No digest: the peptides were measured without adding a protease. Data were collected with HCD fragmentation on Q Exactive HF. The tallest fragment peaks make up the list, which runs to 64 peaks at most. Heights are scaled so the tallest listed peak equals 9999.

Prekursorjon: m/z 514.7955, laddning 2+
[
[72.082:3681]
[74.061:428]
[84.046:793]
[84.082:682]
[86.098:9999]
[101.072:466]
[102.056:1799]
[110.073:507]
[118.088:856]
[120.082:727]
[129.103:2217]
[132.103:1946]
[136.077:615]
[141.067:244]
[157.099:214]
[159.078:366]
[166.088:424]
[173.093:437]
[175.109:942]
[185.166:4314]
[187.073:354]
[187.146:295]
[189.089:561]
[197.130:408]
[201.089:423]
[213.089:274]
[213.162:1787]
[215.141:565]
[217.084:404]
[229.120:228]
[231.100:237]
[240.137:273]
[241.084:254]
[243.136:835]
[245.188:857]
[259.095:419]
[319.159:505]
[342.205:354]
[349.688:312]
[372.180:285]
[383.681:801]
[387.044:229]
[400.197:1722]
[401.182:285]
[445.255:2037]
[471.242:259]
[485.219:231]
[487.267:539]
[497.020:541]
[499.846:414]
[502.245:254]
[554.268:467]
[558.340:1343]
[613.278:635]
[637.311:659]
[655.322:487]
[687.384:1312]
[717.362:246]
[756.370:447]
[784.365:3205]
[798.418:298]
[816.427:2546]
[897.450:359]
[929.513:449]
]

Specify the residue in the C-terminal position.
V, valine.

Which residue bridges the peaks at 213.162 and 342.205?
The separation is 129.043, consistent with glutamate (E) at residue mass 129.043.

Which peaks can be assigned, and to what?
| m/z | ion |
|---|---|
| 118.088 | y1 |
| 445.255 | y4 |
| 558.340 | y5 |
| 687.384 | y6 |
| 816.427 | y7 |
| 929.513 | y8 |
| 213.162 | b2 |
| 342.205 | b3 |
| 798.418 | y7-H2O |
| 185.166 | a2 |
| 215.141 | internal LE-CO |
| 231.100 | internal EE-CO |
| 241.084 | internal EE-H2O |
| 243.136 | internal LE |
| 259.095 | internal EE |
| 372.180 | internal LEE |
| 72.082 | imm V |
| 84.046 | imm E-H2O |
| 86.098 | imm L/I |
| 102.056 | imm E |

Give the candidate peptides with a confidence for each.
  VLEEIGNRV	confident

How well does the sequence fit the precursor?
Calc. m/z 514.7904, error +9.9 ppm.